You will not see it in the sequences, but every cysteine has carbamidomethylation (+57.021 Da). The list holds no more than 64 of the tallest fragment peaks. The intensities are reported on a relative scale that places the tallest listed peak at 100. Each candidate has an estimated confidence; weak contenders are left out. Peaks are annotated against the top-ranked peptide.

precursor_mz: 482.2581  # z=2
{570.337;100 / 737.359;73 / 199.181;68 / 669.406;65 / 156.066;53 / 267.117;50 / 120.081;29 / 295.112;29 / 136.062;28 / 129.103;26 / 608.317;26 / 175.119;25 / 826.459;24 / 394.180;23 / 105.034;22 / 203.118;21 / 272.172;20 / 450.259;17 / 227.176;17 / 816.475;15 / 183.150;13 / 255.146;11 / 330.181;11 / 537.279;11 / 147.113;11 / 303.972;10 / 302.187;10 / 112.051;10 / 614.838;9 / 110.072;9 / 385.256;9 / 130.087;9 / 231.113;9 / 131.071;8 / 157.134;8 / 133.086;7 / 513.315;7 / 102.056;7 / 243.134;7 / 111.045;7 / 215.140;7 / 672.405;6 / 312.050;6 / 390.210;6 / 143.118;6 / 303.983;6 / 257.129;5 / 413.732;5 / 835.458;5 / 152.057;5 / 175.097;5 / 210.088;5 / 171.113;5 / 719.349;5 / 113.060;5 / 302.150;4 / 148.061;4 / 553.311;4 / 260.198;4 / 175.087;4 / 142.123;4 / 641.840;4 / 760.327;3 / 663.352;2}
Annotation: y1 +R 175.119, y2 +P 272.172, y3 +I 385.256, y4 +Q 513.315, y5 +G 570.337, y6 +V 669.406, y7 +F 816.475, b2 +M[Oxidation]F 295.112, b3 +V 394.180, y2-NH3 255.146, y5-NH3 553.311, b2-CH4SO 231.113, b3-CH4SO 330.181, a2 267.117, prec-CH4SO++ 450.259, imm F 120.081
Putative peptide: M[Oxidation]FVGQIPR - 99%
Formula: C43H70N12O11S; Matched intensity: 41%; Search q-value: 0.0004; Species: Mus musculus
Probable co-eluting peptide: LIEAFSQR, charge 2, m/z 482.27; its peaks: b2 227.176, y3 390.210, y4 537.279, y5 608.317, y6 737.359

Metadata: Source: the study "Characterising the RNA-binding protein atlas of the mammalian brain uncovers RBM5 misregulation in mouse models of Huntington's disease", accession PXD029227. This sample is of Mus musculus origin. Sample conditions: material: brain hemisphere dissociated cells; genotype: wild type (R6/2 littermate); treatment: UV cross-linked (254 nm); extract: oligo(dT) pull-down of RNA-bound peptides; method: Q Exactive HF, C18 nanoLC, DDA. The proteins were cleaved with trypsin. Spectra were acquired by HCD fragmentation.